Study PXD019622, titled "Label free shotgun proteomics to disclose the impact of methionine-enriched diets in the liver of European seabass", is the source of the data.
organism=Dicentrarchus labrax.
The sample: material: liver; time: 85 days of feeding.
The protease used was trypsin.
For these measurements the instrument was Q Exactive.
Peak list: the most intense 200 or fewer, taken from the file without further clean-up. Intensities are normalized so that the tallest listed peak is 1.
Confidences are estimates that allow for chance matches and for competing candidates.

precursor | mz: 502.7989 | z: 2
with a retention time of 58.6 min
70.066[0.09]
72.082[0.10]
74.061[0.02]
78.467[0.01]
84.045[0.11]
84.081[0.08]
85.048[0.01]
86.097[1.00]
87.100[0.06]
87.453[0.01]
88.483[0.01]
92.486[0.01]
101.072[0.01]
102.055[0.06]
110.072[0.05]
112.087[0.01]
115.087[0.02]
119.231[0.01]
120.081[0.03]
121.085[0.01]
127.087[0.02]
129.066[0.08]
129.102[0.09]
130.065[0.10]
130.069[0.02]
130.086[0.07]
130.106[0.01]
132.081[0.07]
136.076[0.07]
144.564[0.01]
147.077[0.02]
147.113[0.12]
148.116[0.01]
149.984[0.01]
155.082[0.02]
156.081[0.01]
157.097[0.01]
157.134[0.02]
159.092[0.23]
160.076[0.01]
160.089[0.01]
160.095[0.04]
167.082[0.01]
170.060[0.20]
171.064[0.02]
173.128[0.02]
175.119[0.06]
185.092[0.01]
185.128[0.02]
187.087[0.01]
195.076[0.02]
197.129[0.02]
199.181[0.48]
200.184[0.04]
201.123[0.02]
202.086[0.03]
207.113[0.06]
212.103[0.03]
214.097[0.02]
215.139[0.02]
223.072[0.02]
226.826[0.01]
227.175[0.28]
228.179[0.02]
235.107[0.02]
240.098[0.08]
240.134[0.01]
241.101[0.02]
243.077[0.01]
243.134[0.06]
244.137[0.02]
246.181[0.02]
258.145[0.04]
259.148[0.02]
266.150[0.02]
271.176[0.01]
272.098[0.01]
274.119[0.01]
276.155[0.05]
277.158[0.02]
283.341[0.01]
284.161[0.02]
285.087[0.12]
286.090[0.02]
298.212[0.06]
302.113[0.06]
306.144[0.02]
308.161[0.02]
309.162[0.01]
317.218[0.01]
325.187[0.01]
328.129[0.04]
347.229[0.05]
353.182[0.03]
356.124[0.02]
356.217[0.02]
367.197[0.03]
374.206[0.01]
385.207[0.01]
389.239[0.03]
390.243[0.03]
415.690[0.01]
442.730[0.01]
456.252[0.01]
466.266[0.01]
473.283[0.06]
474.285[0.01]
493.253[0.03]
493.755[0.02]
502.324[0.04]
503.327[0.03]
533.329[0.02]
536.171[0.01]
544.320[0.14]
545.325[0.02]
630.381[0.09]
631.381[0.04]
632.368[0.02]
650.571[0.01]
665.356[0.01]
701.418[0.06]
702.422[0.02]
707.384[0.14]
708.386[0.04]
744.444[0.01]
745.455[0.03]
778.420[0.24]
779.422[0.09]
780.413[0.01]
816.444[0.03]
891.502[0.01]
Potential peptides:
1. LLAYAANIR - 99%
Molecular formula: C46H77N13O12 | Theoretical neutral mass: 1003.5815 Da | Matched intensity: 46% | Bonds covered: 6 of 8 | Source protein: Myogenesis-regulating glycosidase (myorg, E6ZG31) | Position in protein: 302-310 | Neutral mass: 1003.583 Da
Labelled peaks:
86.097 L/I immonium
87.100 L/I immonium isotope
112.087 R-NH3 immonium
136.076 Y immonium
157.134 internal-LA-CO
175.119 y(1)
185.128 internal-LA
199.181 a(2)
200.184 a(2) isotope
207.113 internal-AY-CO
227.175 b(2)
228.179 b(2) isotope
235.107 internal-AY
271.176 y(2)-NH3
298.212 b(3)
306.144 internal-AYA
456.252 y(4)-NH3
473.283 y(4)
474.285 y(4) isotope
544.320 y(5)
545.325 y(5) isotope
707.384 y(6)
708.386 y(6) isotope
778.420 y(7)
779.422 y(7) isotope
891.502 y(8)
Likely interfering peptide: WDAPSVTVK/2 at m/z 501.77, with y(1) 147.113, y(2) 246.181, b(2) 302.113, y(3) 347.229, y(5) 533.329, y(6) 630.381, y(7) 701.418, y(8) 816.444